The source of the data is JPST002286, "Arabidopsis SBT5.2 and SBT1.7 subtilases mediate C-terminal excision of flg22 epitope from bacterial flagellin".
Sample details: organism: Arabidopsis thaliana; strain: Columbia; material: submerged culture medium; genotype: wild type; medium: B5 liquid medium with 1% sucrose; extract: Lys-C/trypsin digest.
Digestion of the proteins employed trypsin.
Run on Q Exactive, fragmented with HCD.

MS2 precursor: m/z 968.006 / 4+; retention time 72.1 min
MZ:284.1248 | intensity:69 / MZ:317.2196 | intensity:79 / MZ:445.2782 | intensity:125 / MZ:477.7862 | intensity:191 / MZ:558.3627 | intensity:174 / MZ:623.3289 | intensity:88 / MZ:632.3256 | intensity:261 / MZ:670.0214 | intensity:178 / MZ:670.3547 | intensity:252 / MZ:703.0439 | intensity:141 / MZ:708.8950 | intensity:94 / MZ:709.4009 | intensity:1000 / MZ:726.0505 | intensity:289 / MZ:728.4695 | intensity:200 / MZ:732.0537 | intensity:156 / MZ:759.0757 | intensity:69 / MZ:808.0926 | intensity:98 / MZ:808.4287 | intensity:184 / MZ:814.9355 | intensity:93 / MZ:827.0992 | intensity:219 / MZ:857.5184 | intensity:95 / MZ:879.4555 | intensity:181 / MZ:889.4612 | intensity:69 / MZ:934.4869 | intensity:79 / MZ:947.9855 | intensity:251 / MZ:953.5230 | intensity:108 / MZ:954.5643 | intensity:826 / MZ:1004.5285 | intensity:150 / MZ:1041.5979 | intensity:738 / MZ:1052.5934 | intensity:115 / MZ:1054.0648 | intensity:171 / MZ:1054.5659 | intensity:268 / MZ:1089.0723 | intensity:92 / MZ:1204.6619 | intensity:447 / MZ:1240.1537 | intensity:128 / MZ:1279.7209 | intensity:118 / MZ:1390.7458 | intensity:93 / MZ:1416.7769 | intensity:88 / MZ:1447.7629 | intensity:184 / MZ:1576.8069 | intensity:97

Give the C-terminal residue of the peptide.
K, lysine.

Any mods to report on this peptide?
Modifications to report: none.

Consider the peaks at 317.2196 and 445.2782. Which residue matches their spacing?
gap=128.0586; residue=glutamine (Q); residue mass=128.0586

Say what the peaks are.
317.22 y3 +GIK
445.28 y4 +Q
558.36 y5 +I
728.47 y7 +GI
857.52 y8 +E
954.56 y9 +P
477.79 y9^2+
1041.60 y10 +S
1204.66 y11 +Y
1390.75 y12 +W
1447.76 y13 +G
1576.81 y14 +E
709.40 b7
953.52 b9 +PF
1052.59 b10 +V
1279.72 b12 +IN
1416.78 b13 +H
708.90 b13^2+
814.94 b15^2+ +PD
879.46 b16^2+ +E
947.99 b17^2+ +H
632.33 b17^3+
1004.53 b18^2+ +L
670.02 b18^3+
1054.06 b19^2+ +V
703.04 b19^3+
732.05 b20^3+ +S
808.09 b22^3+ +VE
1240.15 b23^2+ +G
827.10 b23^3+
1089.07 b20-NH3^2+
284.12 internal PAD
670.35 b18^3+ M+1
808.43 b22^3+ M+1
1054.57 b19^2+ M+1

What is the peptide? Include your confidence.
GRVLPADPFVINHPDEHLVSVEGWYSPEGIIQGIK
Certainty: near certain

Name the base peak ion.
m/z 709.4009 is identified as b7, representing the first 7 residues (GRVLPAD), charge 1+.

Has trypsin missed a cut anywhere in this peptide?
The number of missed sites is 1: after R2.

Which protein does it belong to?
PYK10-binding protein 1 (PBP1, O04314, Arabidopsis thaliana), residues 60 to 94 (shared; other genes: 1).

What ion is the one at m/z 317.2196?
The peak at m/z 317.2196 is assigned to y3, which represents the last 3 residues (GIK), charge 1+.